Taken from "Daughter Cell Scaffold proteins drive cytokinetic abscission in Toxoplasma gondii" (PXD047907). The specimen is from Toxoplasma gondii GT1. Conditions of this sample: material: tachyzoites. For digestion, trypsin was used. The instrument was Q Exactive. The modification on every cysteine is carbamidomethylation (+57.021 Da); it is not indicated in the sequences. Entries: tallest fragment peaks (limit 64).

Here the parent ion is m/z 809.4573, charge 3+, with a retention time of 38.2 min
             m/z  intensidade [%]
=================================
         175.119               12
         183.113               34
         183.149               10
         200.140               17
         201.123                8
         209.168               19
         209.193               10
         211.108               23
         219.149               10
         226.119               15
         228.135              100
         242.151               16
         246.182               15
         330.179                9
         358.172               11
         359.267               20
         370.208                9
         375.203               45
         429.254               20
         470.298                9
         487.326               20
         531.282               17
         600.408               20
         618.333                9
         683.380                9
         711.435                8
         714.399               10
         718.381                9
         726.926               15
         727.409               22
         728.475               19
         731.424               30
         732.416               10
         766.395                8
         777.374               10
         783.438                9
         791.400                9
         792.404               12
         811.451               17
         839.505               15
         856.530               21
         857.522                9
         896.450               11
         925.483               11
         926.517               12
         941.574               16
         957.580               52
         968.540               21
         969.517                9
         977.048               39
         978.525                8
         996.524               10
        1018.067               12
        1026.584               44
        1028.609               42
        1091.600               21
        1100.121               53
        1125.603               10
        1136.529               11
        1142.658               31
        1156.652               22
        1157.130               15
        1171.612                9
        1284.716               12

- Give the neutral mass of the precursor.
  Subtract 1.00728 from the m/z and multiply the result by 3: 2425.350 Da.

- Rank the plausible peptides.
    LNFVTRPLSQQNATQQLQLVK, confident

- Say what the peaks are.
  {"int(VT-H2O)": 183.113, "a2": 200.140, "int(VT)": 201.123, "b2-NH3": 211.108, "b2": 228.135, "int(QL)": 242.151, "y2": 246.182, "b3-NH3": 358.172, "y3": 359.267, "int(QQL)": 370.208, "b3": 375.203, "y4-NH3": 470.298, "y4": 487.326, "y5": 600.408, "y6-NH3": 711.435, "b6-NH3": 714.399, "y6": 728.475, "b6": 731.424, "b7-NH3": 811.451, "y7-NH3": 839.505, "y7": 856.530, "y16++": 926.517, "b8": 941.574, "y8": 957.580, "y17-NH3++": 968.540, "y17++": 977.048, "y18-NH3++": 1018.067, "y18++": 1026.584, "b9": 1028.609, "y19-NH3++": 1091.600, "y19++": 1100.121, "y10": 1142.658, "b10": 1156.652, "y20++": 1157.130, "b11": 1284.716}

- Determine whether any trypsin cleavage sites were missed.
  None were missed.

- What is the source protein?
  Uncharacterized protein (TGGT1_233340, S7V3P8), residues 463 to 483.

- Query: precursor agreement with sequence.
  Error +2.4 ppm vs. calculated m/z 809.4553.

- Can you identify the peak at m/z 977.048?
  That's y17++ at m/z 977.048, in other words the last 17 residues (TRPLSQQNATQQLQLVK), charge 2+.